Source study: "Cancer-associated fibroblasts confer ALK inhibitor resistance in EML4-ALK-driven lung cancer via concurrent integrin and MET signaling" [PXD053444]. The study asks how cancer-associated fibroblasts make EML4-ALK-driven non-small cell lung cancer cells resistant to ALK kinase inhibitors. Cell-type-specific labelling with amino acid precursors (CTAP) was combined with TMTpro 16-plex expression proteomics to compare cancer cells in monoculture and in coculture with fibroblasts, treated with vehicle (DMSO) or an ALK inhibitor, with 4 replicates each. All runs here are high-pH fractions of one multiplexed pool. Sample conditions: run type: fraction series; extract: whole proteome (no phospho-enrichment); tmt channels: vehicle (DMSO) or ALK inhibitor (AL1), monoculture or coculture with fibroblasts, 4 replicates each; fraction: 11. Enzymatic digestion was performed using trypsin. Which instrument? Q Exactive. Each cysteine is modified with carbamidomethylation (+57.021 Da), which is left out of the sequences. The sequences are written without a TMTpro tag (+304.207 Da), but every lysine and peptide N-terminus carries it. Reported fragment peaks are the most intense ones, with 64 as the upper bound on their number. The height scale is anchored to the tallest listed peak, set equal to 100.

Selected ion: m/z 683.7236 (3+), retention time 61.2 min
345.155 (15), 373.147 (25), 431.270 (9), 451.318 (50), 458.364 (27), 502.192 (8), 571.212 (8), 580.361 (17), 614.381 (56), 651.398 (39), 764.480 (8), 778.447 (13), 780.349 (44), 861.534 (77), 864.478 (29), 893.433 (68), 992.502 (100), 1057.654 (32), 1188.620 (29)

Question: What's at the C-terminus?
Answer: Residue: lysine (K).

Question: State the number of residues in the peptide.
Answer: It contains 13 residues.

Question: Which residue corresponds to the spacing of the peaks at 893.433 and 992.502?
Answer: The spacing comes out at 99.069. That corresponds to valine (V), residue mass 99.068.

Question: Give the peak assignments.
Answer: 451.318 = y1; 580.361 = y2; 651.398 = y3; 764.480 = y4; 861.534 = y5; 431.270 = y5++; 1057.654 = y7; 780.349 = b4; 893.433 = b5; 992.502 = b6; 1188.620 = b8

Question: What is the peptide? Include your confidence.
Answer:
1. ECEGIVPVPLAEK	very high

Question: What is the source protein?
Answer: Small ribosomal subunit protein bS6m (MRPS6, P82932), residues 104 to 116.

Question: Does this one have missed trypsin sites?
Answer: None.

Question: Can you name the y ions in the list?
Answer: y1, y2, y3, y4, y5 and y7.